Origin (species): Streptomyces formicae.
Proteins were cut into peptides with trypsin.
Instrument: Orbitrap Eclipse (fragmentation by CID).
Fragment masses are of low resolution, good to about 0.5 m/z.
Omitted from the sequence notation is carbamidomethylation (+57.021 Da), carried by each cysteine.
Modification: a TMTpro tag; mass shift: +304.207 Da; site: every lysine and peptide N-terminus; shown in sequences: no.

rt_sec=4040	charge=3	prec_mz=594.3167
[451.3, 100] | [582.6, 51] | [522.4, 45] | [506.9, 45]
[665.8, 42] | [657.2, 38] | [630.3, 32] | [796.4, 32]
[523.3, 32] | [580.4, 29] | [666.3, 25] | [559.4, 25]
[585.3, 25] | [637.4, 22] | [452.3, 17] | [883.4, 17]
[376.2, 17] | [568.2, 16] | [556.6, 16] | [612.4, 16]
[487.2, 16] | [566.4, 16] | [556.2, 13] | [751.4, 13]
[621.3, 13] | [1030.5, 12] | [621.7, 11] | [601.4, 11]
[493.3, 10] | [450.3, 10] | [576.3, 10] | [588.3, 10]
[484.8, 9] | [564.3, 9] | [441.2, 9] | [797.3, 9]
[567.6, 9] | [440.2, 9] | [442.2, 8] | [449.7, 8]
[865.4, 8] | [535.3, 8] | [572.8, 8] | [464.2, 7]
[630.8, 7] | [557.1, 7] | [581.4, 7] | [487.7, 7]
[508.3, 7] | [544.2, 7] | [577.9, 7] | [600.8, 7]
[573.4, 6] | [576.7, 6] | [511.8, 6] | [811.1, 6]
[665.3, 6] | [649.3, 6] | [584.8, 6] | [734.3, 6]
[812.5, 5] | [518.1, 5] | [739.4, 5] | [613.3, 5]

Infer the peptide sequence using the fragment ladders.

The 3+ precursor ion, m/z 594.3167, has neutral mass 1779.928 Da.

y series, C-terminal residue first, counted from water plus a proton (19.018):
y1 451.3: +432.3 = K(+304.21)
y2 522.4: +71.1 = A
y3 637.4: +115.0 = D
y4 751.4: +114.0 = N
What is left from the last y ion to MH+: 1029.5 = an unresolved gap

Stepping through the b ions from the N-terminus, beginning from a proton (1.007):
b? 649.3: +648.3 = an unresolved gap
b? 796.4: +147.1 = F
b? 883.4: +87.0 = S
b? 1030.5: +147.1 = F

Combined: {648.3}FSFNDAK. These steps give only the mass of each gap.

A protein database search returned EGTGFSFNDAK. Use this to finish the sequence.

648.3 Da is [TMTpro]-EGTG, whose residues add up to 648.340.
The peptide's calculated mass is 1779.929 Da.

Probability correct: 99%
Assigned peaks:
376.2: y4++
450.3: y5++
451.3: y1
452.3: y1 isotope
493.3: y6++
506.9: b7-H2O++
522.4: y2
564.3: a3
572.8: b8++
588.3: parent-H2O+++
621.3: b9-H2O++ or a4
630.3: b9++
637.4: y3
649.3: b4
665.8: b10++
751.4: y4
796.4: b5
797.3: b5 isotope
865.4: b6-H2O
883.4: b6
1030.5: b7